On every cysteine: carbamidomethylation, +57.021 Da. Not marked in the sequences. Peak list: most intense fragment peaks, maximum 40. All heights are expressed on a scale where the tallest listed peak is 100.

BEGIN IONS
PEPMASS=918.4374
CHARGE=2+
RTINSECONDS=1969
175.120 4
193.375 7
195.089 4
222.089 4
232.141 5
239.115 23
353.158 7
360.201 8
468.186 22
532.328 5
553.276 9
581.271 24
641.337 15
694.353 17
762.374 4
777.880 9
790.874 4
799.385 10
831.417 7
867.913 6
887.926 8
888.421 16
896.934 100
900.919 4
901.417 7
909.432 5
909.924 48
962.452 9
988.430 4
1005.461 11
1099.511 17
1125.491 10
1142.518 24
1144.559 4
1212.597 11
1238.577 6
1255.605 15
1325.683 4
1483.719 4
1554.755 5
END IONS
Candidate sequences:
- THNDIIHNEN[+0.9840]MRQGR [65%]
- THNDIIHNENMRQ[+0.9840]GR [20%]
- THNDIIHN[+0.9840]ENMRQGR [5%]
The fragments leave the site open.
Measured neutral mass: 1834.860 Da
Fragment assignments (first sequence):
* 175.120 = y1+
* 232.141 = y2+
* 239.115 = b2+
* 353.158 = b3+
* 360.201 = y3+
* 468.186 = b4+
* 553.276 = a5+
* 581.271 = b5+
* 694.353 = b6+
* 762.374 = y6+
* 790.874 = y13-NH3++
* 799.385 = y13++
* 831.417 = b7+
* 867.913 = y14++
* 909.432 = parent-H2O++
* 909.924 = parent-NH3++
* 988.430 = y8-NH3+
* 1005.461 = y8+
* 1125.491 = y9-NH3+
* 1142.518 = y9+
* 1238.577 = y10-NH3+
* 1255.605 = y10+
* 1483.719 = y12+

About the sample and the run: Source organism: Homo sapiens. Recorded for this sample: material: saliva; clinical group: healthy; fraction: 8. Peptides were generated by digestion with trypsin. Note that fragmentation was by HCD.